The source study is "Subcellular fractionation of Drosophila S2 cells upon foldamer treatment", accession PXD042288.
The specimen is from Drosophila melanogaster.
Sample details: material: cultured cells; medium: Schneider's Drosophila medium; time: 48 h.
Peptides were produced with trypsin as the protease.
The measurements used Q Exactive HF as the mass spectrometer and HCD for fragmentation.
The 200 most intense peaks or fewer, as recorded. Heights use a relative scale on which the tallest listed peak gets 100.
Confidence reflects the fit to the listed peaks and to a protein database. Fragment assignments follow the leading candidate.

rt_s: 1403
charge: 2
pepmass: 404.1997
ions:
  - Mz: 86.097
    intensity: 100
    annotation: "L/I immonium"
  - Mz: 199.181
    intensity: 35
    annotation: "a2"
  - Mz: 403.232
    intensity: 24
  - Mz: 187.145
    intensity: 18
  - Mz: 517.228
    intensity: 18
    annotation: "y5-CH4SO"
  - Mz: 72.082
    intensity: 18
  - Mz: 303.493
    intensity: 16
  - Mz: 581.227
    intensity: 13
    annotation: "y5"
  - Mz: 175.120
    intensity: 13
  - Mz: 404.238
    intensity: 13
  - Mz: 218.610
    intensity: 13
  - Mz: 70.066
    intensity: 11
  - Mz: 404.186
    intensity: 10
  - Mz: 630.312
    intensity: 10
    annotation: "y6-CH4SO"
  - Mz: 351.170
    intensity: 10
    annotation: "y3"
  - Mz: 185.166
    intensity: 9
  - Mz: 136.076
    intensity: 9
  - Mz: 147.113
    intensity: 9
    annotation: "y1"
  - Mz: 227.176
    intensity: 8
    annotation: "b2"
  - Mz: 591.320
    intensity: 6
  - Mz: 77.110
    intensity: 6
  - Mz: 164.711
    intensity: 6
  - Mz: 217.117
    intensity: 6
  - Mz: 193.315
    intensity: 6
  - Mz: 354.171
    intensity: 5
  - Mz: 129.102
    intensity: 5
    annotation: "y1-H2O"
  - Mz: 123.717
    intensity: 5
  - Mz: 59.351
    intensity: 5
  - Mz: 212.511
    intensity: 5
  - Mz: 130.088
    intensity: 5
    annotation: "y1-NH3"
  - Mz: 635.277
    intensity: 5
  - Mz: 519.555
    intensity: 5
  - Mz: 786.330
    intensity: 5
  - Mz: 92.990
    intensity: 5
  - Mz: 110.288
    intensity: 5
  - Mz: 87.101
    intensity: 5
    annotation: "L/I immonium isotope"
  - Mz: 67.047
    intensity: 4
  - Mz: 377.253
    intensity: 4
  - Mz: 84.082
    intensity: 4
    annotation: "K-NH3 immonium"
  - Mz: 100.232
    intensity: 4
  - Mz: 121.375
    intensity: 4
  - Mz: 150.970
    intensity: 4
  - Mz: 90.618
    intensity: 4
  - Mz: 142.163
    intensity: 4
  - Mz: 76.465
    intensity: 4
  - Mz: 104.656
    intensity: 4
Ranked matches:
1. IIDDGM[Oxidation]K: 80%
2. another sequence or form: 20%
Measured neutral mass: 806.385 Da